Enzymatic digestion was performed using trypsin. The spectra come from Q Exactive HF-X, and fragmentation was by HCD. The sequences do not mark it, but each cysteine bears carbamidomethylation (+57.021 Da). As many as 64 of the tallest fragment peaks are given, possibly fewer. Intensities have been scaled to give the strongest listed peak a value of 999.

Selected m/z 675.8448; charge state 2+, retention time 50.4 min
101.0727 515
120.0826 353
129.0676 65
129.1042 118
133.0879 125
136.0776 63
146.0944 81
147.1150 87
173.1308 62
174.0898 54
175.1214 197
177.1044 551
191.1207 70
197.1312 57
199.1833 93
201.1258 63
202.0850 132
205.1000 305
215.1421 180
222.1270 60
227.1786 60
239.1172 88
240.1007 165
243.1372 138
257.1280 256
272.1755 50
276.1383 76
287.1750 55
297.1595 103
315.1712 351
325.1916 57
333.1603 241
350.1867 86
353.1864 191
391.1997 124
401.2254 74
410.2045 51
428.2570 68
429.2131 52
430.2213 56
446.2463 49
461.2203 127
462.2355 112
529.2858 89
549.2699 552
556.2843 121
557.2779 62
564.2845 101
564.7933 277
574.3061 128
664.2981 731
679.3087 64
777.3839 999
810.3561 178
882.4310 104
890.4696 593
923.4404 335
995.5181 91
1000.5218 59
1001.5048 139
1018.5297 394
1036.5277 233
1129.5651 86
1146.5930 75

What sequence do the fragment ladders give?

Taking the precursor at m/z 675.8448 with its charge of 2+, we get a neutral mass of 1349.675 Da.

The y ladder begins at 19.018 (water plus a proton) and is read from the C-terminus:
y1 175.1214: +156.1036 = R
y3 391.1997: +216.0783 = possibly D + T, or E + S
y4 462.2355: +71.0358 = A
y5 549.2699: +87.0344 = S
y6 664.2981: +115.0282 = D
y7 777.3839: +113.0858 = L/I
y8 890.4696: +113.0857 = L/I
y9 1018.5297: +128.0601 = Q
y10 1146.5930: +128.0633 = Q
From the last y ion to the intact peptide (MH+): 204.09 = possibly F + G

b ions: N-terminus first, starting mass one proton (1.007):
b2 205.1000: +204.0927 = possibly F + G
b3 333.1603: +128.0603 = Q
b4 461.2203: +128.0600 = Q
b5 574.3061: +113.0858 = L/I

What the steps support is {204.0927}QQLLDSA{216.0783}R; they leave the rest open. Mass does not tell L from I, so L stands for either.

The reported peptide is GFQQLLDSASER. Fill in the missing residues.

204.0927 = GF (calculated 204.090)
216.0783 = SE (calculated 216.075)
Calculated mass 1349.658 Da; observed 1349.675 Da.

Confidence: very high
Assignments:
175.1214 y1
391.1997 y3
462.2355 y4
549.2699 y5
664.2981 y6
777.3839 y7
890.4696 y8
1018.5297 y9
1146.5930 y10
205.1000 b2
333.1603 b3
461.2203 b4
574.3061 b5
1000.5218 y9-H2O
1001.5048 y9-NH3
1129.5651 y10-NH3
564.7933 y10-H2O(2+)
557.2779 b5-NH3
177.1044 a2
199.1833 internal LL-CO
227.1786 internal LL
257.1280 internal QQ
276.1383 internal FQ
101.0727 imm(Q)
120.0826 imm(F)